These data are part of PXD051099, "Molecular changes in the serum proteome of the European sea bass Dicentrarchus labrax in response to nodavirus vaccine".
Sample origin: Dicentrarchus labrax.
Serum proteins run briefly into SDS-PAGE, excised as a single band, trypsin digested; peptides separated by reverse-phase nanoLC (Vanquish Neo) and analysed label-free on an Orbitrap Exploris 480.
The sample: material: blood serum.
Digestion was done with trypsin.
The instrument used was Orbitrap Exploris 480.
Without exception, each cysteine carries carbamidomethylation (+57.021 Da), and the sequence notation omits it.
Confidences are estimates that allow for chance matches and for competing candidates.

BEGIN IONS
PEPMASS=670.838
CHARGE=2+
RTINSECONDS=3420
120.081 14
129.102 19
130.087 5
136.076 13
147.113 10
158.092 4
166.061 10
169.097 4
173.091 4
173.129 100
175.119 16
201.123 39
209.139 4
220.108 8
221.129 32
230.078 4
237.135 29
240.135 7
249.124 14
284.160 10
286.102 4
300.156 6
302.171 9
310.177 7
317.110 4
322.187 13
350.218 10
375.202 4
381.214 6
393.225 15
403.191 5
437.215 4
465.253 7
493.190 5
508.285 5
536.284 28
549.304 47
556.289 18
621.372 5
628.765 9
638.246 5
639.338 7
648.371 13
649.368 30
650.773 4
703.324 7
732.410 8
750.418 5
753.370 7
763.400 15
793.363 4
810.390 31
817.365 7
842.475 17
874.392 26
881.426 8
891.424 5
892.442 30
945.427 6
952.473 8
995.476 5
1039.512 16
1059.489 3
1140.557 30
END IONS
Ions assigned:
* 120.081 = imm(F)
* 129.102 = y1-H2O
* 130.087 = y1-NH3
* 136.076 = imm(Y)
* 147.113 = y1
* 169.097 = PA internal
* 173.129 = a2
* 201.123 = b2
* 221.129 = TF-CO internal
* 240.135 = PAA internal
* 249.124 = TF internal
* 284.160 = b3-H2O
* 302.171 = b3
* 310.177 = y2
* 381.214 = y3
* 493.190 = TFED internal
* 549.304 = y5
* 648.371 = y6
* 763.400 = y7
* 892.442 = y8
* 1039.512 = y9
* 1140.557 = y10
Sequence: TVTFEDVPAAYK (0.99)
PTMs: none
Bonds covered: 9 of 11
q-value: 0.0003
Protein: Alpha-2-macroglobulin (LOC127362918, A0A8P4G962)
Taxon: Dicentrarchus labrax
Observed mass: 1339.661 Da
Likely interfering peptide: VHLDAITSDNAGNM(ox)YAFR, charge 3, m/z 670.98; its peaks: y1 175.119, b2 237.135, y2 322.187, b3 350.218, y3 393.225, b5 536.284, y4 556.289, b6 649.368, y5 703.324, b7 750.418, y6 817.365, y7 874.392, y8 945.427, b9 952.473